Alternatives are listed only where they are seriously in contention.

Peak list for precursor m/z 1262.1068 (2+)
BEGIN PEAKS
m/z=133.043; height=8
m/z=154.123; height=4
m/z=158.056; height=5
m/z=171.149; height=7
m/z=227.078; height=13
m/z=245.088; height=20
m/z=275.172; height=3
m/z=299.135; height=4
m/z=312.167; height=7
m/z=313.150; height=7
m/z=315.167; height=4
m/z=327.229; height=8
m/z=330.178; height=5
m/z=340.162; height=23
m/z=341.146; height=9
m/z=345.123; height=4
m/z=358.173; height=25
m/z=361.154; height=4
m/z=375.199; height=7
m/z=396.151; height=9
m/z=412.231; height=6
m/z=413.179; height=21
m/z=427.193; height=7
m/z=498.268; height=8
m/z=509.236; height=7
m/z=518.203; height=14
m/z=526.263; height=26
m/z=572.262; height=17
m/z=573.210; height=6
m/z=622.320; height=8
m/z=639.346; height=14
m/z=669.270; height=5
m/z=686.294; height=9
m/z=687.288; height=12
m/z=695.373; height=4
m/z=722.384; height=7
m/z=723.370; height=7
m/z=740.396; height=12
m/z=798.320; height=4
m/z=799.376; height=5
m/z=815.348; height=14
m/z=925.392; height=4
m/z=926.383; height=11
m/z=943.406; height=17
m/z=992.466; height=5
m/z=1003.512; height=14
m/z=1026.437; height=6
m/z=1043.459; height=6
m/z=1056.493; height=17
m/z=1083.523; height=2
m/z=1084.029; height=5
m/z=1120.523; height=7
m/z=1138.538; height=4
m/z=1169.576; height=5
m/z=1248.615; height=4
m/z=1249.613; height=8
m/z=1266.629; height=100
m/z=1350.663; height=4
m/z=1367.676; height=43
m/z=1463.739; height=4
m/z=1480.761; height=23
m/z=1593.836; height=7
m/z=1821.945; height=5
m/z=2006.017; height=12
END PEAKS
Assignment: [Carbamyl]-NSLC[Carbamidomethyl]PSGGNILTPLLQQDC[Carbamidomethyl]HQK
Probability: 90%
Competing matches: none in contention
Modified residues: carbamylation on the N-terminus, carbamidomethylation on C4 and carbamidomethylation on C19; Chemical formula: C104H171N33O36S2; Calculated monoisotopic mass: 2522.2006 Da; Precursor error: -0.6 ppm; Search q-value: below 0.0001; Organism: Mus musculus; Neutral mass: 2522.199 Da; Stretches of unproven order: P5-S6, G7-N9, Q21-K22
Peak identities:
BEGIN PEAKS
m/z=133.043; height=8; assignment=immonium C(cam)
m/z=154.123; height=4; assignment=n/a
m/z=158.056; height=5; assignment=b(1)
m/z=171.149; height=7; assignment=n/a
m/z=227.078; height=13; assignment=b(2)-H2O
m/z=245.088; height=20; assignment=b(2)
m/z=275.172; height=3; assignment=y(2)
m/z=299.135; height=4; assignment=internal-PSGG
m/z=312.167; height=7; assignment=n/a
m/z=313.150; height=7; assignment=n/a
m/z=315.167; height=4; assignment=n/a
m/z=327.229; height=8; assignment=n/a
m/z=330.178; height=5; assignment=a(3)
m/z=340.162; height=23; assignment=b(3)-H2O
m/z=341.146; height=9; assignment=b(3)-NH3
m/z=345.123; height=4; assignment=internal-C[Carbamidomethyl]PS
m/z=358.173; height=25; assignment=b(3)
m/z=361.154; height=4; assignment=internal-SLC[Carbamidomethyl]
m/z=375.199; height=7; assignment=n/a
m/z=396.151; height=9; assignment=n/a
m/z=412.231; height=6; assignment=y(3)
m/z=413.179; height=21; assignment=internal-PSGGN
m/z=427.193; height=7; assignment=n/a
m/z=498.268; height=8; assignment=n/a
m/z=509.236; height=7; assignment=n/a
m/z=518.203; height=14; assignment=b(4)
m/z=526.263; height=26; assignment=internal-PSGGNI
m/z=572.262; height=17; assignment=y(4)
m/z=573.210; height=6; assignment=n/a
m/z=622.320; height=8; assignment=n/a
m/z=639.346; height=14; assignment=n/a
m/z=669.270; height=5; assignment=n/a
m/z=686.294; height=9; assignment=n/a
m/z=687.288; height=12; assignment=y(5)
m/z=695.373; height=4; assignment=internal-PLLQQD
m/z=722.384; height=7; assignment=n/a
m/z=723.370; height=7; assignment=n/a
m/z=740.396; height=12; assignment=n/a
m/z=798.320; height=4; assignment=b(8)-H2O
m/z=799.376; height=5; assignment=n/a
m/z=815.348; height=14; assignment=y(6)
m/z=925.392; height=4; assignment=y(7)-H2O
m/z=926.383; height=11; assignment=y(7)-NH3
m/z=943.406; height=17; assignment=y(7)
m/z=992.466; height=5; assignment=n/a
m/z=1003.512; height=14; assignment=y(18)²⁺
m/z=1026.437; height=6; assignment=b(10)-NH3
m/z=1043.459; height=6; assignment=b(10)
m/z=1056.493; height=17; assignment=y(8)
m/z=1083.523; height=2; assignment=y(19)²⁺
m/z=1084.029; height=5; assignment=y(19)²⁺ iso1
m/z=1120.523; height=7; assignment=n/a
m/z=1138.538; height=4; assignment=b(11)-H2O
m/z=1169.576; height=5; assignment=y(9)
m/z=1248.615; height=4; assignment=y(10)-H2O
m/z=1249.613; height=8; assignment=y(10)-NH3
m/z=1266.629; height=100; assignment=y(10)
m/z=1350.663; height=4; assignment=n/a
m/z=1367.676; height=43; assignment=y(11)
m/z=1463.739; height=4; assignment=y(12)-NH3
m/z=1480.761; height=23; assignment=y(12)
m/z=1593.836; height=7; assignment=y(13)
m/z=1821.945; height=5; assignment=y(16)
m/z=2006.017; height=12; assignment=y(18)
END PEAKS

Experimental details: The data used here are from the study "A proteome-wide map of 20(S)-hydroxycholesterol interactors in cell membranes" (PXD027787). Taxon: Mus musculus. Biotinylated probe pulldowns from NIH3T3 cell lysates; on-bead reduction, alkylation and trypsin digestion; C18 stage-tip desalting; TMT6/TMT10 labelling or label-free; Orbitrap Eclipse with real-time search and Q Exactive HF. Experimental condition: strain: NIH3T3; material: cell lysate; extract: biotinylated 20(S)-hydroxycholesterol probe pulldown. Protein digestion was performed with trypsin. Fragmented using HCD.